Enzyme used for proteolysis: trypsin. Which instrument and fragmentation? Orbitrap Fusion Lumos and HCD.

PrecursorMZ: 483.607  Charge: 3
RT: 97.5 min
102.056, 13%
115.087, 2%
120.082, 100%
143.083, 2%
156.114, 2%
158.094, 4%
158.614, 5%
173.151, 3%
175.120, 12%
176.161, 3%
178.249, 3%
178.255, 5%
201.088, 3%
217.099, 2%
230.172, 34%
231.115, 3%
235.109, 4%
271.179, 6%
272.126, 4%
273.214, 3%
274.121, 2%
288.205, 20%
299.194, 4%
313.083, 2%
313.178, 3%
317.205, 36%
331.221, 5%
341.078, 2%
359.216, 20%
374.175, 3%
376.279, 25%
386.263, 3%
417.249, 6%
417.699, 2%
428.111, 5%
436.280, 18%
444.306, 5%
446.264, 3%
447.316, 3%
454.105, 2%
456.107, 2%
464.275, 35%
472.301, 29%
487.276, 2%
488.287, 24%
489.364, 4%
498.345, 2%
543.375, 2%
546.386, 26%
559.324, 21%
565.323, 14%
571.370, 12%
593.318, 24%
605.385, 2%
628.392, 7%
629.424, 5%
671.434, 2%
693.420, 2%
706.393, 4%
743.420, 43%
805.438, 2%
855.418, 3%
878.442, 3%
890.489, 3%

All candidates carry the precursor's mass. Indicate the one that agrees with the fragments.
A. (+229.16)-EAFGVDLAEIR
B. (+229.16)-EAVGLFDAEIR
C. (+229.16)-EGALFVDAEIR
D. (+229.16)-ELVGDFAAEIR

(D)
Match counts for b and y ions: 5 for A, 5 for B, 6 for C and 13 for D.

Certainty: very strong, 99%
Assignments: 102.056 immonium E, 115.087 internal AA-CO, 120.082 immonium F, 143.083 internal AA, 158.094 y1-NH3, 175.120 y1, 201.088 internal AE, 230.172 intact tag, 271.179 y2-NH3, 272.126 internal VGD, 288.205 y2, 331.221 a1, 359.216 b1, 417.249 y3, 444.306 a2, 472.301 b2, 488.287 y4, 543.375 a3, 559.324 y5, 571.370 b3, 628.392 b4, 706.393 y6, 743.420 b5, 878.442 y8, 890.489 b6